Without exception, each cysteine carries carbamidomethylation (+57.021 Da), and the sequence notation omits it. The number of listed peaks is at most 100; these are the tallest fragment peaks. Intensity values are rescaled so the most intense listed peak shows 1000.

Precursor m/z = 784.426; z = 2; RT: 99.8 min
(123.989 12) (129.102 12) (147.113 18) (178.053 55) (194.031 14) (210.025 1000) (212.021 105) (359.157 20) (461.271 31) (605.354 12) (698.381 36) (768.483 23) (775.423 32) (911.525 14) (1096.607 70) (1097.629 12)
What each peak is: y1 +K at 147.113; y4 +SQV at 461.271; y8 at 911.525; y10 +GQ at 1096.607; y11^2 +L at 605.354; y13^2 +GQ(deam) at 698.381; b4 at 359.157; y1-H2O at 129.102; precursor-H2O^2 at 775.423
Best hit: ATGQ(deam)LGQSHLLSQVK
P(correct): 90%
Formula: C67H114N20O23
Matched intensity: 17%
Bond coverage: 6 of 14
Source protein: Large ribosomal subunit protein uL29 (rpmC, Q88QM7)
Taxon: Pseudomonas putida
Stretches of unproven order: A1-T2, G3-Q4, G6-Q7, S8-L11, S12-V14

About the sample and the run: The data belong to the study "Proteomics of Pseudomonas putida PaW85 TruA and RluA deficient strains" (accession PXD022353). The sample derives from Pseudomonas putida KT2440. Recorded for this sample: strain: PaW85 (KT2440 isogenic); material: whole cells; genotype: wild type; medium: M9 glucose + casamino acids; time: mid-log phase. Protease for the digest: trypsin. Instrument used: LTQ Orbitrap XL.